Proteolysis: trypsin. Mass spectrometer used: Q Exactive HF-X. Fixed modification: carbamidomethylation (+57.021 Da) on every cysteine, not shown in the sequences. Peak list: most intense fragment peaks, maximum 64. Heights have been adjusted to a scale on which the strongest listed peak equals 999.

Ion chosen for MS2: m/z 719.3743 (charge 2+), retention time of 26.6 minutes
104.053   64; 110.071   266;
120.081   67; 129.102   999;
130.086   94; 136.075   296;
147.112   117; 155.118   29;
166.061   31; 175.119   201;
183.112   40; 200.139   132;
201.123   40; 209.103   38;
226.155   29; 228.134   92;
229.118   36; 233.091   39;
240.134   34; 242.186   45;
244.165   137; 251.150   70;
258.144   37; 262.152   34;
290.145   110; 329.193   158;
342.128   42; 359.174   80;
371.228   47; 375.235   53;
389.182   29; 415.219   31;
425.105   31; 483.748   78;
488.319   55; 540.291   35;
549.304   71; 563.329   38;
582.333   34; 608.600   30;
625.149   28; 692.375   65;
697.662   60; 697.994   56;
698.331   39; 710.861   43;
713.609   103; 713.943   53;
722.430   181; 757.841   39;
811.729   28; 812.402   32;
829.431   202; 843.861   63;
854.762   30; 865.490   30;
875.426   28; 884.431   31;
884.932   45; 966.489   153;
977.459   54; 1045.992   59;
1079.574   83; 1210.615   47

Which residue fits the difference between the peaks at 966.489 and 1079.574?
The residue matching the gap of 113.085 is leucine or isoleucine (L/I), residue mass 113.084.

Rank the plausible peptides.
  NLMLHHEFLQR | 0.99

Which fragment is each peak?
104.053 = imm M; 110.071 = imm H; 120.081 = imm F; 175.119 = y1; 200.139 = a2; 228.134 = b2; 359.174 = b3; 415.219 = y6++; 483.748 = y7++; 540.291 = y8++; 563.329 = y4; 692.375 = y5; 710.861 = precursor-NH3++; 812.402 = y6-NH3; 829.431 = y6; 875.426 = b7; 966.489 = y7; 1079.574 = y8; 1210.615 = y9

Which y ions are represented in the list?
y1, y4, y5, y6, y7, y8 and y9.